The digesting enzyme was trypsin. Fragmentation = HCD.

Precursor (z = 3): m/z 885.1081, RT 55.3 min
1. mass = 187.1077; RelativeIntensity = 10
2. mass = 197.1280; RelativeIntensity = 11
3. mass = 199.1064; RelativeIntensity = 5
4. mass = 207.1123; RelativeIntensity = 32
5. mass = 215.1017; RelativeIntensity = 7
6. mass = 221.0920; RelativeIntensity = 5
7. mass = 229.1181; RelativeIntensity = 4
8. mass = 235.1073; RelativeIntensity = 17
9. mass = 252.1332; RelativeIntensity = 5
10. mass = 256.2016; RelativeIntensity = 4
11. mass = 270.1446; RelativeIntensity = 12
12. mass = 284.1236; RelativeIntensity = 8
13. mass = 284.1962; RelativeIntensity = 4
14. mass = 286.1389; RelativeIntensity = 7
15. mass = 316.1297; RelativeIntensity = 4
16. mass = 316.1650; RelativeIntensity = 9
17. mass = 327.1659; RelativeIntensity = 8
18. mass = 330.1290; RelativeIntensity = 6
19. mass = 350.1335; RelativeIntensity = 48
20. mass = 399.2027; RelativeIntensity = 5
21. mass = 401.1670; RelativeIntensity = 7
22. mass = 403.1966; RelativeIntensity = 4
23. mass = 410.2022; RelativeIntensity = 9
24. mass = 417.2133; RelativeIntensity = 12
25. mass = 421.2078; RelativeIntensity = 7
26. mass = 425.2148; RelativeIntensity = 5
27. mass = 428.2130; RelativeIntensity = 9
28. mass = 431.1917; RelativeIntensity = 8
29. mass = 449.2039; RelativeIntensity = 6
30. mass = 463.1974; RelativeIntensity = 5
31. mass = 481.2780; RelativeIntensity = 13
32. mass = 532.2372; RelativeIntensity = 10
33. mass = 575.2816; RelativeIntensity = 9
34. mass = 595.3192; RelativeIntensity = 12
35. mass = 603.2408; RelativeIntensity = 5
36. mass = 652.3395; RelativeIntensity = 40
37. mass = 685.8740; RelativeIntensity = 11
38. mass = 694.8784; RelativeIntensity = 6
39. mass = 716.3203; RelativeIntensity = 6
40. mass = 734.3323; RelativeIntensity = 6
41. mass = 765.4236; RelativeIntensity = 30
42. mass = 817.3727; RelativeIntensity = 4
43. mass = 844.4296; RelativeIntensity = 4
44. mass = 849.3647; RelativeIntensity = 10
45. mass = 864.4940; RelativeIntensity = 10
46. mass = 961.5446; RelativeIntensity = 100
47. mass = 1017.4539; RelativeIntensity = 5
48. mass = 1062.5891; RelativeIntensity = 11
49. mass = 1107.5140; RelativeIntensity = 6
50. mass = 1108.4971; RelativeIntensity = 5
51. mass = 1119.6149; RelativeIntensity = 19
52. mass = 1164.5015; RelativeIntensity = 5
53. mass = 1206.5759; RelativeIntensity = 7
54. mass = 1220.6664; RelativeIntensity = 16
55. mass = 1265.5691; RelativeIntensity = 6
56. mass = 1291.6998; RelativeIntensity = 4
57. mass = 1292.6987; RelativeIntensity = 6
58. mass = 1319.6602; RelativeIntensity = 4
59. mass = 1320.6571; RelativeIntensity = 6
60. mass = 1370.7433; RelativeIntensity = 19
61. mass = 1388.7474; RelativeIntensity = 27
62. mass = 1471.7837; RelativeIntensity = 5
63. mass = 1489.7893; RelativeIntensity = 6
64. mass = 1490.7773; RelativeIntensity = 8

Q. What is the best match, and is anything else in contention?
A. SFDVDGLDPAFTPATGTPVLGGLSYR
Assignment confidence: secure

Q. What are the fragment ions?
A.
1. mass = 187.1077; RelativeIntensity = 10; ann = int. DV-CO
2. mass = 197.1280; RelativeIntensity = 11; ann = int. PV
3. mass = 199.1064; RelativeIntensity = 5; ann = int. TP
4. mass = 207.1123; RelativeIntensity = 32; ann = a2
5. mass = 215.1017; RelativeIntensity = 7; ann = int. DV
6. mass = 221.0920; RelativeIntensity = 5; ann = n/a
7. mass = 229.1181; RelativeIntensity = 4; ann = int. LD
8. mass = 235.1073; RelativeIntensity = 17; ann = b2
9. mass = 252.1332; RelativeIntensity = 5; ann = int. TPA-H2O
10. mass = 256.2016; RelativeIntensity = 4; ann = n/a
11. mass = 270.1446; RelativeIntensity = 12; ann = int. TPA
12. mass = 284.1236; RelativeIntensity = 8; ann = int. DPA
13. mass = 284.1962; RelativeIntensity = 4; ann = n/a
14. mass = 286.1389; RelativeIntensity = 7; ann = int. DGL
15. mass = 316.1297; RelativeIntensity = 4; ann = n/a
16. mass = 316.1650; RelativeIntensity = 9; ann = int. PAF
17. mass = 327.1659; RelativeIntensity = 8; ann = int. PATG
18. mass = 330.1290; RelativeIntensity = 6; ann = int. DVD
19. mass = 350.1335; RelativeIntensity = 48; ann = b3
20. mass = 399.2027; RelativeIntensity = 5; ann = n/a
21. mass = 401.1670; RelativeIntensity = 7; ann = int. DGLD
22. mass = 403.1966; RelativeIntensity = 4; ann = n/a
23. mass = 410.2022; RelativeIntensity = 9; ann = n/a
24. mass = 417.2133; RelativeIntensity = 12; ann = int. PAFT
25. mass = 421.2078; RelativeIntensity = 7; ann = a4
26. mass = 425.2148; RelativeIntensity = 5; ann = y3
27. mass = 428.2130; RelativeIntensity = 9; ann = int. PATGT
28. mass = 431.1917; RelativeIntensity = 8; ann = b4-H2O
29. mass = 449.2039; RelativeIntensity = 6; ann = b4
30. mass = 463.1974; RelativeIntensity = 5; ann = n/a
31. mass = 481.2780; RelativeIntensity = 13; ann = y9++
32. mass = 532.2372; RelativeIntensity = 10; ann = n/a
33. mass = 575.2816; RelativeIntensity = 9; ann = n/a
34. mass = 595.3192; RelativeIntensity = 12; ann = y5
35. mass = 603.2408; RelativeIntensity = 5; ann = b6-H2O
36. mass = 652.3395; RelativeIntensity = 40; ann = y6
37. mass = 685.8740; RelativeIntensity = 11; ann = y14-H2O++
38. mass = 694.8784; RelativeIntensity = 6; ann = y14++
39. mass = 716.3203; RelativeIntensity = 6; ann = b7-H2O
40. mass = 734.3323; RelativeIntensity = 6; ann = b7
41. mass = 765.4236; RelativeIntensity = 30; ann = y7
42. mass = 817.3727; RelativeIntensity = 4; ann = n/a
43. mass = 844.4296; RelativeIntensity = 4; ann = n/a
44. mass = 849.3647; RelativeIntensity = 10; ann = b8
45. mass = 864.4940; RelativeIntensity = 10; ann = y8
46. mass = 961.5446; RelativeIntensity = 100; ann = y9
47. mass = 1017.4539; RelativeIntensity = 5; ann = b10
48. mass = 1062.5891; RelativeIntensity = 11; ann = y10
49. mass = 1107.5140; RelativeIntensity = 6; ann = n/a
50. mass = 1108.4971; RelativeIntensity = 5; ann = n/a
51. mass = 1119.6149; RelativeIntensity = 19; ann = y11
52. mass = 1164.5015; RelativeIntensity = 5; ann = n/a
53. mass = 1206.5759; RelativeIntensity = 7; ann = n/a
54. mass = 1220.6664; RelativeIntensity = 16; ann = y12
55. mass = 1265.5691; RelativeIntensity = 6; ann = b12
56. mass = 1291.6998; RelativeIntensity = 4; ann = y13
57. mass = 1292.6987; RelativeIntensity = 6; ann = y13 isotope
58. mass = 1319.6602; RelativeIntensity = 4; ann = n/a
59. mass = 1320.6571; RelativeIntensity = 6; ann = n/a
60. mass = 1370.7433; RelativeIntensity = 19; ann = y14-H2O
61. mass = 1388.7474; RelativeIntensity = 27; ann = y14
62. mass = 1471.7837; RelativeIntensity = 5; ann = y15-H2O
63. mass = 1489.7893; RelativeIntensity = 6; ann = y15
64. mass = 1490.7773; RelativeIntensity = 8; ann = n/a

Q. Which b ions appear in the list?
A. b2, b3, b4, b7, b8, b10 and b12.